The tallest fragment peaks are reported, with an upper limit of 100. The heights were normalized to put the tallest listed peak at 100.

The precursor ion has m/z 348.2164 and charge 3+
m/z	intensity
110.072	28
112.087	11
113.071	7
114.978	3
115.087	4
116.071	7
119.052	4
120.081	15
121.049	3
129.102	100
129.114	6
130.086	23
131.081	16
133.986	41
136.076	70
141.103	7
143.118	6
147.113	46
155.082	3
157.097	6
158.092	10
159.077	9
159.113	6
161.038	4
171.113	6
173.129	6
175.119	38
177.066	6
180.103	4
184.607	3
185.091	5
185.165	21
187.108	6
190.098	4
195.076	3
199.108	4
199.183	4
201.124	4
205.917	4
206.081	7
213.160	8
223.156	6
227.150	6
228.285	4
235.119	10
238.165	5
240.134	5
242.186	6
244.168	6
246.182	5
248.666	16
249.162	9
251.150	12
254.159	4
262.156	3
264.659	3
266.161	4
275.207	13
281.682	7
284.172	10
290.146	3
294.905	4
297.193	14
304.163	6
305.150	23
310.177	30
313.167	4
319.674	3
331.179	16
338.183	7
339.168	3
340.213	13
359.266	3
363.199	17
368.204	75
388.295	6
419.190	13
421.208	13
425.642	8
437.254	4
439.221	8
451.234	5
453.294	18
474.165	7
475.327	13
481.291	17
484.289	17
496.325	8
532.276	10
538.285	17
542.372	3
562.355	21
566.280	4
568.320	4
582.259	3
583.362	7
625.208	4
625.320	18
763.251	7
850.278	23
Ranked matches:
- RPGGLSSLKK, very high, 99%
Chemical formula: C45H83N15O13
Mass error: -2.0 ppm
Bonds covered: 7 of 9
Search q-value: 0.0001
From protein: Nucleoporin Nup133/Nup155-like N-terminal domain-containing protein (A0A8R2R3M0)
Protein positions: 25-34
Order not fixed by the main ion series: R1-P2
Peak identities: 112.087: imm R-NH3; 129.102: y1-H2O; 129.114: a1; 130.086: y1-NH3; 147.113: y1; 184.607: b4++; 238.165: y4++; 254.159: b2; 275.207: y2; 281.682: y5++; 368.204: b4; 388.295: y3; 453.294: a5; 475.327: y4; 481.291: b5; 562.355: y5; 568.320: b6

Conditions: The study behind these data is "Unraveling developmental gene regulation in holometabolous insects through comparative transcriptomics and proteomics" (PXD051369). The sample comes from Bombyx mori. Experimental condition: material: whole animal; time: egg, freshly laid (white); stage: egg. Cleavage enzyme: trypsin. Tandem mass spectra were obtained on Orbitrap Exploris 480 by means of HCD fragmentation.